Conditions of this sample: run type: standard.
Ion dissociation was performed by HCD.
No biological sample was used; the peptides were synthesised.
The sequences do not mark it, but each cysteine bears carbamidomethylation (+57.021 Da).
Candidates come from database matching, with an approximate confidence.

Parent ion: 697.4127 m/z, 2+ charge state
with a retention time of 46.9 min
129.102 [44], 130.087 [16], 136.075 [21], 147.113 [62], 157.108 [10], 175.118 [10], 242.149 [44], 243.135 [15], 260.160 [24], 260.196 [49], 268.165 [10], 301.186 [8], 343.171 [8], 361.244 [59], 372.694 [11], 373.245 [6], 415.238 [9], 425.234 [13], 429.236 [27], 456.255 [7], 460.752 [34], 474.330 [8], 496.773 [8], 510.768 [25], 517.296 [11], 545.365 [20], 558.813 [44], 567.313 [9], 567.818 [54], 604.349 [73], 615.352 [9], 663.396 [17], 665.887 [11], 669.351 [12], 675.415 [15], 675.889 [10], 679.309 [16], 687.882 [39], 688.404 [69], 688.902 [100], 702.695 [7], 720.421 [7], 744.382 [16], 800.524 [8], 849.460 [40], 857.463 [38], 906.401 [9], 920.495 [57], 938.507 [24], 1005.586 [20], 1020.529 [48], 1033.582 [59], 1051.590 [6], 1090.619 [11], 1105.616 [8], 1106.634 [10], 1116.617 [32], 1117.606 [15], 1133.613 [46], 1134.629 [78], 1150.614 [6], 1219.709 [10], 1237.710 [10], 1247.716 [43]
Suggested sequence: RFVFLGEAITLK
Probability: 99%
Molecular formula: C67H108N16O16
Monoisotopic mass: 1392.8129 Da
Precursor mass error: -1.5 ppm
Bond coverage: 8 of 11
Residues whose order the peaks leave open: F2-L5
Marked peaks: 147.11: y1, 260.20: y2, 361.24: y3, 474.33: y4, 545.37: y5, 1237.71: y11, 663.40: b5, 720.42: b6, 849.46: b7, 425.23: b7++, 920.50: b8, 460.75: b8++, 1033.58: b9, 517.30: b9++, 1134.63: b10, 567.82: b10++, 1247.72: b11, 129.10: y1-H2O, 130.09: y1-NH3, 1219.71: y11-H2O, 1116.62: b10-H2O, 1117.61: b10-NH3, 558.81: b10-H2O++, 615.35: b11-H2O++, 1005.59: a9, 1106.63: a10, 688.40: precursor-H2O++, 688.90: precursor-NH3++